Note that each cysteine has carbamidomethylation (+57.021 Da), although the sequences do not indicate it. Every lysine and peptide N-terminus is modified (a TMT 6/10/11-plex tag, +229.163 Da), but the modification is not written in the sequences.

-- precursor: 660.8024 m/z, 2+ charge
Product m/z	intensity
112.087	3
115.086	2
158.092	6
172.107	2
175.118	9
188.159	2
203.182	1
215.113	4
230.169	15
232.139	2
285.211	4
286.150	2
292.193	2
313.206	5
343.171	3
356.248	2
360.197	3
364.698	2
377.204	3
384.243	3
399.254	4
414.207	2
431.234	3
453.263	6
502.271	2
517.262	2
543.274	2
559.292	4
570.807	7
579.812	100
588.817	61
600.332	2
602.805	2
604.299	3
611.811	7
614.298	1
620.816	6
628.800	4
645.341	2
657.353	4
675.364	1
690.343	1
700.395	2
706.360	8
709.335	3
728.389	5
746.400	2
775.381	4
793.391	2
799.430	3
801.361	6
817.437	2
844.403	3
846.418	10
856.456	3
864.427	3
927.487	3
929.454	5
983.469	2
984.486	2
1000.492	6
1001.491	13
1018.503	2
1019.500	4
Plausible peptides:
1. M(+15.99)AS(+79.97)FGAAGAGR - 99%
Mods: oxidation on M1 and phosphorylation on S3; Elemental formula: C49[13C]4H87N15[15N]O19PS; Precursor error: +0.5 ppm; Order not shown by the fragments: A2-S3, G8-A9
Annotation: 112.09 imm. R-NH3, 158.09 y1-NH3, 175.12 y1, 215.11 y2-NH3, 230.17 whole tag, 232.14 y2, 286.15 y3-NH3, 343.17 y4-NH3, 360.20 y4, 377.20 b1, 384.24 b2-CH4SO, 414.21 y5-NH3, 431.23 y5, 502.27 y6, 517.26 b3-H3PO4, 559.29 y7, 611.81 parent-H3PO4++, 628.80 parent-CH4SO++, 706.36 y8, 775.38 y9-H3PO4, 846.42 y10-H3PO4

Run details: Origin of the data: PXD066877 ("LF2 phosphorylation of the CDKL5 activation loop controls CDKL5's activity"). Sample from Chlamydomonas reinhardtii. The study asks how the kinase CDKL5 (LF5) is activated by LF2 and how its loss changes cilia in Chlamydomonas. Purified flagella from wild type and lf5 mutant cells, along with CDKL5 mutant and rescued strains, were compared by TMT-labelled proteomics and phosphoproteomics. Each run holds a TMT mix of several strains. Proteins were subjected to digestion with trypsin. Precursors were fragmented using HCD.